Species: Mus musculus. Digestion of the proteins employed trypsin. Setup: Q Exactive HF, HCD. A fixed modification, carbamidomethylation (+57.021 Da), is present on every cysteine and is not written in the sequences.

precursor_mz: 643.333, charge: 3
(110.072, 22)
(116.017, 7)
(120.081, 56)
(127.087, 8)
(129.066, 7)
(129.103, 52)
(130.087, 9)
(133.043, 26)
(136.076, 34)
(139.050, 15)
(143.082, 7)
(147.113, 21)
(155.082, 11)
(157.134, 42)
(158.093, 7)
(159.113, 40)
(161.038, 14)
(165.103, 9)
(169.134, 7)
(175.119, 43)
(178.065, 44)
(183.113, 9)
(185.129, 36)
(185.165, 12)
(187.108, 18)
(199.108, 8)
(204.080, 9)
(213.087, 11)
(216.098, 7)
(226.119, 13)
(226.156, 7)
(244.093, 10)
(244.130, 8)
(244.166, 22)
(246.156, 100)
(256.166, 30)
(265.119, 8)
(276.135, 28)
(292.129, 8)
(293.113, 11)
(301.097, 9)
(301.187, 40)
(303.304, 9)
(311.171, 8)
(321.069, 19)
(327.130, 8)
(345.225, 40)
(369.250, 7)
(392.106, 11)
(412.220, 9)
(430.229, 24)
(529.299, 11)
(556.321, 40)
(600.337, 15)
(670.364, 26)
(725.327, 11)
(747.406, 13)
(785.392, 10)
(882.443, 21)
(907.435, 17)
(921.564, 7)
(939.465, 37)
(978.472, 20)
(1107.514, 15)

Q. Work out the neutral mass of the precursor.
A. Take the m/z, subtract 1.00728, multiply what remains by 3, and you get 1926.977 Da.

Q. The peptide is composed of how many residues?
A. Number of residues: 18.

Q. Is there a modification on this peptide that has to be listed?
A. No, none.

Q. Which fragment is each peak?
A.
246.156: y2
175.119: y1
157.134: a2
556.321: y5
345.225: y3
939.465: y9
185.129: b2
136.076: Y immonium
256.166: b3
670.364: y6
882.443: y8
785.392: y7
327.130: int(PDN)
311.171: int(PNV)
158.093: y1-NH3
369.250: b4

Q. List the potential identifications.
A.
- ALAIYESQLGPDNPNVAR | 99%
Likely co-fragmented peptide: CCAADDKEACFAVEGPK, charge 3, m/z 643.27; its peaks: y1 147.113, y2 244.166, y3 301.187, b2 321.069, b3 392.106, y4 430.229, y5 529.299, y6 600.337, y7 747.406, y8 907.435, y9 978.472, y10 1107.514